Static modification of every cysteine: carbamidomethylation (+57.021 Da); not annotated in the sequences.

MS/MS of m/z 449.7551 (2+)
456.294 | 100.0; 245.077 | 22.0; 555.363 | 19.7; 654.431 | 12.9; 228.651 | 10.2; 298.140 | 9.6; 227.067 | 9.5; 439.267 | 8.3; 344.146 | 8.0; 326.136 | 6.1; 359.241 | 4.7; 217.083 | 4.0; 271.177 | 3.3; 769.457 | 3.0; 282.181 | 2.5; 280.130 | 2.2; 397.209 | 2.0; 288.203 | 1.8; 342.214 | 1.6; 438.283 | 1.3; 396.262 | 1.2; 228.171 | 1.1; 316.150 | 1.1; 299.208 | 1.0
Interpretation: EDVVPALR
Est. probability: 0.99
Mods: none | Chemical formula: C39H67N11O13 | Monoisotopic mass: 897.4920 Da | Mass error: +4.1 ppm | Matched intensity: 93% | Bond coverage: 6 of 7 | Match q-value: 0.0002
Annotated peaks: 217.083 a2 | 227.067 b2-H2O | 228.651 y4++ | 245.077 b2 | 271.177 y2-NH3 | 282.181 internal-PAL | 288.203 y2 | 316.150 a3 | 326.136 b3-H2O | 342.214 y3-NH3 | 344.146 b3 | 359.241 y3 | 438.283 y4-H2O | 439.267 y4-NH3 | 456.294 y4 | 555.363 y5 | 654.431 y6 | 769.457 y7

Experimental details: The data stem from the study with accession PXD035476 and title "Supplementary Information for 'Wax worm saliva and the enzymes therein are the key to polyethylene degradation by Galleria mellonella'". This one is from Galleria mellonella. Digestion protease: trypsin. Instrument | Q Exactive HF.